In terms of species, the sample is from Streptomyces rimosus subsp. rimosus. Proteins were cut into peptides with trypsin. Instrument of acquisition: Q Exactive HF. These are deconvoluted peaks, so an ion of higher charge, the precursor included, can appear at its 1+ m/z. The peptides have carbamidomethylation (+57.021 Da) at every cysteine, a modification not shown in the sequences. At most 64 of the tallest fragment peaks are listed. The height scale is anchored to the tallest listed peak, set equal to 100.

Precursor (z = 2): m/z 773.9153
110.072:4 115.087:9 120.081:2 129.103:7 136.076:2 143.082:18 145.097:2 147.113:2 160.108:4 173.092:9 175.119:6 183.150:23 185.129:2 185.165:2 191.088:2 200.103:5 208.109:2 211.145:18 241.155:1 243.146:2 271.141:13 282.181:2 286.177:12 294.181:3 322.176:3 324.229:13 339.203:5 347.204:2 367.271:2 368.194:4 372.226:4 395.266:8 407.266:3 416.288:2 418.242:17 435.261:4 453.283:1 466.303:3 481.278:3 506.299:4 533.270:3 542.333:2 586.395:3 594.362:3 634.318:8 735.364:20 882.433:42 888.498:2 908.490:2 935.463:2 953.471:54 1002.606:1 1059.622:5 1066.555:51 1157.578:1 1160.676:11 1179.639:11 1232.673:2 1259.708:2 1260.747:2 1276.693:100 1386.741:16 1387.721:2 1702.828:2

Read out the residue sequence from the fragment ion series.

In neutral form, the 2+ precursor at m/z 773.9153 has a mass of 1545.816 Da.

y series from the C-terminal end, starting value H2O + H+ (19.018):
y1 175.119: +156.101 = R
y3 347.204: +172.085 = possibly A + T
y4 418.242: +71.038 = A
y5 533.270: +115.028 = D
y6 634.318: +101.048 = T
y7 735.364: +101.046 = T
y8 882.433: +147.069 = F
y9 953.471: +71.038 = A
y10 1066.555: +113.084 = L/I
y11 1179.639: +113.084 = L/I
y12 1276.693: +97.054 = P
The whole peptide (MH+) lies 270.13 above the last y ion, matching possibly N + R

b series read N-terminus first; origin at a proton (1.007):
b2 143.082: +142.075 = possibly A + A
b3 271.141: +128.059 = Q
b4 368.194: +97.053 = P
b5 481.278: +113.084 = L/I
b6 594.362: +113.084 = L/I

Sequence with mass gaps: {142.075}QPLLAFTTDA{172.085}R. L is written for L/I.

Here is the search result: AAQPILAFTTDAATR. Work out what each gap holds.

142.075: AA, 142.074 by calculation
172.085: AT, 172.085 by calculation
The peptide's calculated mass is 1545.815 Da.

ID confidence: very high, 99%
Fragment annotation:
115.09: a2
120.08: imm F
143.08: b2
145.10: internal AT-CO
173.09: internal AT
175.12: y1
183.15: internal PI-CO
185.13: internal LA
200.10: internal AQ
211.15: internal PI
243.15: a3
271.14: b3
324.23: internal PIL
339.20: internal QPI
347.20: y3
368.19: b4
395.27: internal PILA
418.24: y4
453.28: a5
481.28: b5
533.27: y5
542.33: internal PILAF
594.36: b6
634.32: y6
735.36: y7
882.43: y8
935.46: y9-H2O
953.47: y9
1066.56: y10
1179.64: y11
1276.69: y12
1386.74: y13-H2O
1387.72: y13-NH3